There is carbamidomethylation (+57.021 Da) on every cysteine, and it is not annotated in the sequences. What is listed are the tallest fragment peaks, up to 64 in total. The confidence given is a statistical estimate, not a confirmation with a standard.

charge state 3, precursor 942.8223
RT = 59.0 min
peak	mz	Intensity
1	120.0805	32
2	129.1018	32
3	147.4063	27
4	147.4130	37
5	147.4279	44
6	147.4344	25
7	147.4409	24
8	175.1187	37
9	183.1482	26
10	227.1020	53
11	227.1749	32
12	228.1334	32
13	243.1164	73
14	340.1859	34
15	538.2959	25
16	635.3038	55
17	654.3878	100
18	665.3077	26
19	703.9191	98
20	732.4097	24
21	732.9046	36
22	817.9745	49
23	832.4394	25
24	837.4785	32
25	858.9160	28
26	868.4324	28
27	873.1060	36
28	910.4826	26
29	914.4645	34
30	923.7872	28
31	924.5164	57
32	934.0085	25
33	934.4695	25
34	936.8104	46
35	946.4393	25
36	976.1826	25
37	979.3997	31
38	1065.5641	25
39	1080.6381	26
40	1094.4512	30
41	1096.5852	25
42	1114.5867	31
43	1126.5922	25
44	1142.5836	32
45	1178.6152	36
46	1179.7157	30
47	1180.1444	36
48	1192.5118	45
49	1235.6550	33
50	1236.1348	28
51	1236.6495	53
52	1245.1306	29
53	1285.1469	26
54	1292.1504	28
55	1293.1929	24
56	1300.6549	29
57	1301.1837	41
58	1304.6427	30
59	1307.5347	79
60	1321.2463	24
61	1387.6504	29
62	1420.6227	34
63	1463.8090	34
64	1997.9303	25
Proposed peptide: PELTGTVRLLVQVLDVNDNDPEFDK, probability 90%
Modified residues: none | Chemical formula: C124H200N32O43 | Calculated monoisotopic mass: 2825.4447 Da | Error: +0.1 ppm | Intensity explained: 36% | Observed mass: 2825.445 Da
Fragment ions: 120.08 -> immonium F, 129.10 -> y1-H2O, 227.10 -> b2, 340.19 -> b3, 635.30 -> y5, 654.39 -> b12++, 703.92 -> b13++, 817.97 -> b15++, 936.81 -> parent-H2O+++, 979.40 -> y8, 1080.64 -> b10, 1096.59 -> b20++, 1114.59 -> y19++, 1179.72 -> b11, 1192.51 -> y10, 1292.15 -> y23-NH3++, 1307.53 -> y11, 1420.62 -> y12

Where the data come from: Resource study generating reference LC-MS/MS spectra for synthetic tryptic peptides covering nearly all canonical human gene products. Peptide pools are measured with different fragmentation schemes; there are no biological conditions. Recorded for this sample: run type: standard. Note that fragmentation was by HCD. The sample consists of synthetic peptides.